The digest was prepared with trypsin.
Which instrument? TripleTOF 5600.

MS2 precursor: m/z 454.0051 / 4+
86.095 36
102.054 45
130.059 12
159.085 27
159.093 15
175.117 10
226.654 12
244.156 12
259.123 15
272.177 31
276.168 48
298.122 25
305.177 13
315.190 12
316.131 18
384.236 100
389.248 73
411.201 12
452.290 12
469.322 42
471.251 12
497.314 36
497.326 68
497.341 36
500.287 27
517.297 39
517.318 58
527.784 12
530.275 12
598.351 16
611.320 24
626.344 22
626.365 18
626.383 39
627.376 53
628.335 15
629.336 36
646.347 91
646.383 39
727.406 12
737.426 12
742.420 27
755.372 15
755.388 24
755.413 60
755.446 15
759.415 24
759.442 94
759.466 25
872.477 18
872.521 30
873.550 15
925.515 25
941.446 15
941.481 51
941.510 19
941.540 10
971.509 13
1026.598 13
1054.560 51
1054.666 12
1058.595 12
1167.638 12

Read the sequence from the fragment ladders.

A neutral mass of 1811.991 Da follows from the precursor at m/z 454.0051 with charge 4+.

The y ions, taken from the C-terminus, build up from water plus a proton (19.018):
y1 175.117: +156.099 = R
y2 276.168: +101.051 = T
y3 389.248: +113.080 = L/I
y4 517.318: +128.070 = Q
y5 646.347: +129.029 = E
y6 759.442: +113.095 = L/I
y7 872.521: +113.079 = L/I
y8 1058.595: +186.074 = W
The whole peptide (MH+) lies 754.40 above the last y ion, matching a stretch that the mass alone does not identify

The b series goes from the N-terminus, and its starting value is a proton (1.007):
b 384.236: +383.229 = a stretch that the mass alone does not identify
b 497.314: +113.078 = L/I
b 626.365: +129.051 = E
b 755.413: +129.048 = E
b 941.481: +186.068 = W
b 1054.560: +113.079 = L/I
b 1167.638: +113.078 = L/I

Putting the steps together: <gap 383.229>LEEWLLEQLTR. This is not a full sequence. Each L may be isoleucine.

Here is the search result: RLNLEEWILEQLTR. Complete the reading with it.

383.229 Da is RLN, whose residues add up to 383.228.
Whole peptide: calculated 1811.989 Da, measured 1811.991.

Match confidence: 0.99
Identified fragments:
175.117: y(1)
276.168: y(2)
389.248: y(3)
517.318: y(4)
646.347: y(5)
759.442: y(6)
872.521: y(7)
1058.595: y(8)
384.236: b(3)
497.314: b(4)
626.365: b(5)
755.413: b(6)
941.481: b(7)
471.251: b(7)^2+
1054.560: b(8)
527.784: b(8)^2+
1167.638: b(9)
500.287: y(4)-NH3
628.335: y(5)-H2O
629.336: y(5)-NH3
742.420: y(6)-NH3
305.177: b(5)-NH3^2+
469.322: a(4)
727.406: a(6)
86.095: imm L/I
102.054: imm E
159.093: imm W